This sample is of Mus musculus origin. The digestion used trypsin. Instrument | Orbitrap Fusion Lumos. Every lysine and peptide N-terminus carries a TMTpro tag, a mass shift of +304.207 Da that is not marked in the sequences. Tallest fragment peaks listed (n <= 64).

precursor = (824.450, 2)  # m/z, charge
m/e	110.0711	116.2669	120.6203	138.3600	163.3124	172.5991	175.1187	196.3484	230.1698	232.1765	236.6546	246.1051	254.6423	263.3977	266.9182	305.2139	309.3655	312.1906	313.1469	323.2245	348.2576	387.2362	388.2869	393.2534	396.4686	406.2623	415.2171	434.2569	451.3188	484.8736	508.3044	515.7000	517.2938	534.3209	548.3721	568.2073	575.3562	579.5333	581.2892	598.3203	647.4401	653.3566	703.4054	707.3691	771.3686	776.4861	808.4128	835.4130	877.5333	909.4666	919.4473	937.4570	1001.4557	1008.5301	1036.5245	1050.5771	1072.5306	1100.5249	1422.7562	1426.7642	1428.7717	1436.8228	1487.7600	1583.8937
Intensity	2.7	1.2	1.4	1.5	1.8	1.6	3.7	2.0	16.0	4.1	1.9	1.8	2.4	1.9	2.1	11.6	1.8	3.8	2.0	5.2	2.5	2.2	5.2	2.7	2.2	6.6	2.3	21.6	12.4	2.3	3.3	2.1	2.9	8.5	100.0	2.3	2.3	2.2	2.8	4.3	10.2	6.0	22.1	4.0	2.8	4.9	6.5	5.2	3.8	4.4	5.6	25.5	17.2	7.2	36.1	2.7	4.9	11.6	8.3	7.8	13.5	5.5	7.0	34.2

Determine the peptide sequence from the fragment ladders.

Since the precursor at m/z 824.450 has charge 2+, its neutral mass is 1646.885 Da.

The y ladder begins at 19.018 (water plus a proton) and is read from the C-terminus:
y1 451.3188: +432.3010 = K(+304.21)
y2 548.3721: +97.0533 = P
y3 647.4401: +99.0680 = V
y4 776.4861: +129.0460 = E
y5 877.5333: +101.0472 = T
Delta (MH+ - last y): 770.36 = an open gap

b ladder, read from the N-terminal end, beginning with a proton (1.007):
b1 434.2569: +433.2496 = E with the terminal +304.21
b2 581.2892: +147.0323 = M(+15.99)
b3 771.3686: +190.0794 = W(+3.99)
b5 1001.4557: +230.0871 = maybe E + T; order not shown
b6 1100.5249: +99.0692 = V
Beyond the last b ion, up to the whole peptide (MH+, less water): 529.36 = maybe K(+304.21) + P; order not shown

The matching peptide is EM[+15.9949]W[+3.9949]TEVPK; 1646.883 Da is its calculated mass.

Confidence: 90%
Identified fragments: 548.3721 y2, 1036.5245 b6-CH4SO, 937.4570 b5-CH4SO, 434.2569 b1, 1001.4557 b5, 451.3188 y1, 305.2139 tag ion, 1100.5249 b6, 647.4401 y3, 406.2623 a1, 808.4128 b4-CH4SO, 1072.5306 a6, 776.4861 y4, 707.3691 b3-CH4SO, 877.5333 y5, 517.2938 b2-CH4SO, 581.2892 b2, 771.3686 b3, 1050.5771 y6-NH3, 568.2073 internal M[+15.9949]W[+3.9949]TE